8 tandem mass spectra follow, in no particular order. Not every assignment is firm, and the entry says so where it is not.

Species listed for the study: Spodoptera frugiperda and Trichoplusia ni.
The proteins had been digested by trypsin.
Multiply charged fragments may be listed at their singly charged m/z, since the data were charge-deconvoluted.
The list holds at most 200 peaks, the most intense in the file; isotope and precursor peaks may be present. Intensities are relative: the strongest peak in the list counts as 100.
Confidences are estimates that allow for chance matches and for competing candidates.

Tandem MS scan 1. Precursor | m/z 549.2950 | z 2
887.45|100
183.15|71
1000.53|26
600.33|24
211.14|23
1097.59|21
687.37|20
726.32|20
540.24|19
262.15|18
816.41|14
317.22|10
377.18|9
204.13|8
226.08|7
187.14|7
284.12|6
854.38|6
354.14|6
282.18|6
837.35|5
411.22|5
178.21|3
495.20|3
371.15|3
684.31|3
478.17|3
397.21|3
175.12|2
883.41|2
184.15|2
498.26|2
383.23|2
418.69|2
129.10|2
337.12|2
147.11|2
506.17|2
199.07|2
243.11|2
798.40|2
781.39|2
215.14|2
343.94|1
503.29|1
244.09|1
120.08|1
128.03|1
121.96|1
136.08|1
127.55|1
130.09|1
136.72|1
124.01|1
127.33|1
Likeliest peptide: unassigned

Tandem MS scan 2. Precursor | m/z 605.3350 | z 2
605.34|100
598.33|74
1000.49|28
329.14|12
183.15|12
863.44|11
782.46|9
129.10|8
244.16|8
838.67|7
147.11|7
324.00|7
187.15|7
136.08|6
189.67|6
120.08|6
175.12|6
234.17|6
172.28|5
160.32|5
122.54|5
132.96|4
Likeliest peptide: VNDVALPPWAK (confidence 80%)
Labelled peaks: 147.11 y(1), 598.33 y(5), 782.46 y(7), 329.14 b(3), 129.10 y(1)-H2O, 605.34 precursor^2

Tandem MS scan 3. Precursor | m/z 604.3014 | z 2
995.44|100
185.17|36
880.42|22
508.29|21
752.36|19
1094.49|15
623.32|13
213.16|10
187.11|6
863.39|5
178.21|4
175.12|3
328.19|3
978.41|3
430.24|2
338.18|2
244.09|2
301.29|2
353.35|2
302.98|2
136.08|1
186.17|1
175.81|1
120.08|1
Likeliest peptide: VIDDAVYDAAR (confidence 70%)
Labelled peaks: 175.12 y(1), 880.42 y(8), 995.44 y(9), 213.16 b(2), 328.19 b(3), 863.39 y(8)-NH3, 978.41 y(9)-NH3, 185.17 a(2), 136.08 immonium Y, 186.17 a(2)+i

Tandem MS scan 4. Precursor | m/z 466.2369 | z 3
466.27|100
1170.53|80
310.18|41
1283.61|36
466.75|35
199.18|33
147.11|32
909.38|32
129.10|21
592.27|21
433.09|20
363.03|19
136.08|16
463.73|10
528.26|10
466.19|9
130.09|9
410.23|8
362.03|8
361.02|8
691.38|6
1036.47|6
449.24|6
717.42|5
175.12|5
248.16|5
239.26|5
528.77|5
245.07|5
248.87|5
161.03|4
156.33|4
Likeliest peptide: LIDEERYETTK (confidence 95%)
PTMs: none | Chemical formula: C60H97N15O23 | Theoretical neutral mass: 1395.6882 Da | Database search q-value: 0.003 | Protein match: RNA helicase (LOC113504108, A0A7E5WMR1) | Location: 1057-1067 | Protein's organism: Trichoplusia ni
Labelled peaks: 147.11 y(1), 248.16 y(2), 463.73 y(7)^2, 528.26 y(8)^2, 1170.53 y(9), 1283.61 y(10), 129.10 y(1)-H2O, 130.09 y(1)-NH3, 199.18 a(2), 136.08 immonium Y

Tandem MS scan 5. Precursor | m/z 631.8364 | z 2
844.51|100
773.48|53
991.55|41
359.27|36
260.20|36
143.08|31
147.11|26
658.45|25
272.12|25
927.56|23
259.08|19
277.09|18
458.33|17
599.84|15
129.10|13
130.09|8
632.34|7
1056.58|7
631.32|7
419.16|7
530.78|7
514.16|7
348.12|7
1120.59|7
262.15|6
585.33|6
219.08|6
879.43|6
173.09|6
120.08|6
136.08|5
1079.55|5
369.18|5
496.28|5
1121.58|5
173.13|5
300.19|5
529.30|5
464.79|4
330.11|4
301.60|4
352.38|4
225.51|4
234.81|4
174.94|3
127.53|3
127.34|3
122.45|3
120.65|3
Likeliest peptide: no peptide assigned

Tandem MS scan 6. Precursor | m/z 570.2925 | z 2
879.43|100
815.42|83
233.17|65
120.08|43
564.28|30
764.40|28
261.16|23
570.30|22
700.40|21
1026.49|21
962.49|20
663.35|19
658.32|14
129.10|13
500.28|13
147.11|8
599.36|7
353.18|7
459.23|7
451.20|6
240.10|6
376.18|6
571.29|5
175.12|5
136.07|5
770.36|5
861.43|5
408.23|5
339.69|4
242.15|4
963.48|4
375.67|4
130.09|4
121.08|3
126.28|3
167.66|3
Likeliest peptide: LFDTVLM[Oxidation]ER (confidence 99%)
PTMs: oxidation on M7 | Chemical formula: C50H82N12O16S | Theoretical neutral mass: 1138.5692 Da | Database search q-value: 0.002
Labelled peaks: 175.12 y(1), 451.20 y(3), 564.28 y(4), 663.35 y(5), 764.40 y(6), 879.43 y(7), 1026.49 y(8), 261.16 b(2), 376.18 b(3), 500.28 y(4)-CH4SO, 700.40 y(6)-CH4SO, 815.42 y(7)-CH4SO, 962.49 y(8)-CH4SO, 459.23 b(4)-H2O, 233.17 a(2), 120.08 immonium F, 121.08 immonium F+i

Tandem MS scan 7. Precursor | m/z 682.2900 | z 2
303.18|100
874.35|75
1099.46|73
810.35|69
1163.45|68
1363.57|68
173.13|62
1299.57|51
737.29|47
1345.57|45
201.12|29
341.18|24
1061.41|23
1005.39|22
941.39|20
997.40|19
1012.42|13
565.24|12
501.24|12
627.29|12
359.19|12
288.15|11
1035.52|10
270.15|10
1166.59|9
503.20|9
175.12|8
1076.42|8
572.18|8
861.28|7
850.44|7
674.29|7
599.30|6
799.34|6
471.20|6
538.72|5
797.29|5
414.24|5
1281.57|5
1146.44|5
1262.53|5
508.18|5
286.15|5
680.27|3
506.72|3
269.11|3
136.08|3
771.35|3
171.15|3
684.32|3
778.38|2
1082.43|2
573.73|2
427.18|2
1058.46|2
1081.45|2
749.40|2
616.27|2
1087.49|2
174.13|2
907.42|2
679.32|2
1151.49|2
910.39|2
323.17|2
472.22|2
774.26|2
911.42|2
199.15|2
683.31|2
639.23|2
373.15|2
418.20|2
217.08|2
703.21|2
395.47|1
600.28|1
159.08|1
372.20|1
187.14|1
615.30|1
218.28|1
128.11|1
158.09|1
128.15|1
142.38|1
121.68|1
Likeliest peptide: unknown

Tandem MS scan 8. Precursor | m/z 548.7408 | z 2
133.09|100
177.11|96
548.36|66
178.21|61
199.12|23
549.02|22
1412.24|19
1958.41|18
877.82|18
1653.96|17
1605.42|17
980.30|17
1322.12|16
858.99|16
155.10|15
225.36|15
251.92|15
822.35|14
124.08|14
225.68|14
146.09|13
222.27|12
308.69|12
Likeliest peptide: unassigned